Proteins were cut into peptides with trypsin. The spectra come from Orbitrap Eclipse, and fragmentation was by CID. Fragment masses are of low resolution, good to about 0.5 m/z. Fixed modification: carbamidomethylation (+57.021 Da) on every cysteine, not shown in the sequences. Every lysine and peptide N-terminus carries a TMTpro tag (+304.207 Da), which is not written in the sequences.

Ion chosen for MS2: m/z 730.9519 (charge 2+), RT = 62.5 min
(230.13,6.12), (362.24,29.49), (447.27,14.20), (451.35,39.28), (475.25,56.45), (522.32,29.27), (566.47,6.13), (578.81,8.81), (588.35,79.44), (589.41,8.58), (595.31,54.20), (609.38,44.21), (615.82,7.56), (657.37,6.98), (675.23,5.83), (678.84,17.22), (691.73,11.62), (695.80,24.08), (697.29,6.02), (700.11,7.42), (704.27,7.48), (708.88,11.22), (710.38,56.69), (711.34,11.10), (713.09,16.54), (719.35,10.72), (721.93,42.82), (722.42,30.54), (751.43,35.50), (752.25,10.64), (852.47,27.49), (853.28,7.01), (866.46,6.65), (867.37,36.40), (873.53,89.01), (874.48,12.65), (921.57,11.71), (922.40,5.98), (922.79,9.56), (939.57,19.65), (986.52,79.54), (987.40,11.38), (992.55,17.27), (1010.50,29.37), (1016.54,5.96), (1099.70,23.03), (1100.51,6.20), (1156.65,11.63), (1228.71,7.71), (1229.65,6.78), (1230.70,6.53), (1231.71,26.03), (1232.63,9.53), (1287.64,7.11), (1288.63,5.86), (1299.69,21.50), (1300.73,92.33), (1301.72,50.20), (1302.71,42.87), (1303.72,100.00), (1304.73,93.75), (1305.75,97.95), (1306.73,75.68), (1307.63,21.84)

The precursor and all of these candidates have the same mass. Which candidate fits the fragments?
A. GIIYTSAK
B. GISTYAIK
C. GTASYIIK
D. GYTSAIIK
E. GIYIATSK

GIIYTSAK, labeled A. Matching b and y ions: 14 for A, 6 for B, 4 for C, 5 for D and 8 for E.

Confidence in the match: 99%
Ions assigned: 873.53 [y5] | 986.52 [y6] | 588.35 [b3] | 710.38 [y4] | 475.25 [b2] | 609.38 [y3] | 721.93 [precursor-H2O++] | 451.35 [y1] | 751.43 [b4] | 362.24 [b1] | 1010.50 [b7] | 522.32 [y2] | 852.47 [b5] | 1099.70 [y7] | 939.57 [b6] | 992.55 [b7-H2O] | 447.27 [a2] | 874.48 [y5 isotope] | 921.57 [b6-H2O] | 987.40 [y6 isotope] | 711.34 [y4 isotope] | 752.25 [b4 isotope] | 589.41 [b3 isotope] | 853.28 [b5 isotope] | 1100.51 [y7 isotope] | 922.40 [b6-H2O isotope]